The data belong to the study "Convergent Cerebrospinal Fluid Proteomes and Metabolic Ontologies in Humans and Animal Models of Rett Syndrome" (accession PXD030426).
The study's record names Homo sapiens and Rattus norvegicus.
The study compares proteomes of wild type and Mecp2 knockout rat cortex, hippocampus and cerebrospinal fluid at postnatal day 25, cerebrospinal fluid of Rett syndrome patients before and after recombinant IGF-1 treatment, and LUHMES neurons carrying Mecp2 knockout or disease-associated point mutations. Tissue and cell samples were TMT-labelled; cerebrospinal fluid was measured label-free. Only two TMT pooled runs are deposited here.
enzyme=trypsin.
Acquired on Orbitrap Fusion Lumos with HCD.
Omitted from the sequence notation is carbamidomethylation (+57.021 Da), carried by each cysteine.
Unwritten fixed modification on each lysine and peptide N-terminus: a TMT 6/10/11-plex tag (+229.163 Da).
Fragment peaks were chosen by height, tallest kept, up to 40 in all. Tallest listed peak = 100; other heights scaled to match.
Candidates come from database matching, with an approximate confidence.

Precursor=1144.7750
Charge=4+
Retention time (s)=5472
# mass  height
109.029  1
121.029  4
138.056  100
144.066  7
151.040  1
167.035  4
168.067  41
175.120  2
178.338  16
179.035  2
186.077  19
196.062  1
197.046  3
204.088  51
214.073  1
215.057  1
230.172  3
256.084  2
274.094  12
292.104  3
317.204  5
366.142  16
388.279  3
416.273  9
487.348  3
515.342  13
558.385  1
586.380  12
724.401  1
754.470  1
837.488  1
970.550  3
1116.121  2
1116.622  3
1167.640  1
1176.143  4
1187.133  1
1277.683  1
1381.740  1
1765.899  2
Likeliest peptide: SVVAPATDGGLNLTSTFLR, glycosylated (about 2426 Da of glycan, composition uncertain), taking the precursor as the M+2 isotope peak (prob. 90%)
Measured neutral mass: 4575.071 Da
Fragment matches:
ion	m/z
oxonium HexNAc fragment	138.056
oxonium HexNAc	204.088
oxonium HexNAc-2H2O	168.067
oxonium HexNAc-H2O	186.077
oxonium HexHexNAc	366.142
b3	515.342
b4	586.380
b2	416.273
oxonium HexNAc fragment	144.066
b1	317.204
Y1++	1176.143
cleaved tag	230.172
a2	388.279
a3	487.348
b8	970.550
y1	175.120
y6	724.401
Y2++	1277.683
y7	837.488
a4	558.385
b6	754.470